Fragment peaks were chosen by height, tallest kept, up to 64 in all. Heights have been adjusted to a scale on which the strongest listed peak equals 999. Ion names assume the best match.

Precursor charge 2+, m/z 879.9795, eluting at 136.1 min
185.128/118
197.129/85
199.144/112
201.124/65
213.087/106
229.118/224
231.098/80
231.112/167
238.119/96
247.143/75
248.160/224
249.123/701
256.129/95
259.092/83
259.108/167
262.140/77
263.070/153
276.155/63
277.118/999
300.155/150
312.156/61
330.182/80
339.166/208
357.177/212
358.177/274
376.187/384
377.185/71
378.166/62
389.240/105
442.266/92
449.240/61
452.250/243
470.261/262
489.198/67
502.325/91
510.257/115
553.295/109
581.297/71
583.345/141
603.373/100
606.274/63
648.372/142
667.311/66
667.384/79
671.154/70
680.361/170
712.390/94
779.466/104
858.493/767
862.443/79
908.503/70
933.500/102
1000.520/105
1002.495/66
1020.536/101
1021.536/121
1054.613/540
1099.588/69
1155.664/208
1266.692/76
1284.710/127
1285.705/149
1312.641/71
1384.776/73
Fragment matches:
- y2 +EK, 276.155
- y3 +I, 389.240
- y4 +I, 502.325
- y5 +T, 603.373
- y8 +PSA, 858.493
- y10 +PV, 1054.613
- y11 +T, 1155.664
- y12 +E, 1284.710
- b2 +EF, 277.118
- b3 +V, 376.187
- y12-H2O, 1266.692
- b2-H2O, 259.108
- b3-H2O, 358.177
- a2, 249.123
- int. PV, 197.129
- int. VV, 199.144
- int. VE-CO, 201.124
- int. ET-H2O, 213.087
- int. VE, 229.118
- int. ET, 231.098
- int. PSA-H2O, 238.119
- int. FV, 247.143
- int. PSA, 256.129
- int. PSAT, 357.177
- int. PVPSA, 452.250
- int. PSATI, 470.261
- int. PVPSAT, 553.295
- int. PSATII, 583.345
- y12 iso1, 1285.705
Sequence: EFVVETPVPSATIIEK 99%
Calculated monoisotopic mass: 1757.9451 Da
Cleavages seen: 10 of 15
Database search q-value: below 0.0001
From protein: Probable glycine dehydrogenase (decarboxylating) subunit 1 (gcvPA, Q8KC05)
Order not shown by the fragments: E1-F2, P7-V8, P9-A11, E15-K16
Probable second peptide in the scan: ALDM(ox)YESGPVGLFDTK (2+, m/z 879.92): b2 185.128, y2 248.160, b3 300.155, y4 510.257, y6 680.361, y9 933.500, y10 1020.536, y12 1312.641

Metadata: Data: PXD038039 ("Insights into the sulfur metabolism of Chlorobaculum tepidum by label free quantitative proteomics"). Derived from Chlorobaculum tepidum TLS. Experimental condition: material: whole cell lysate; time: 20 hours post incubation. Enzyme: trypsin. Peptides were fragmented with HCD.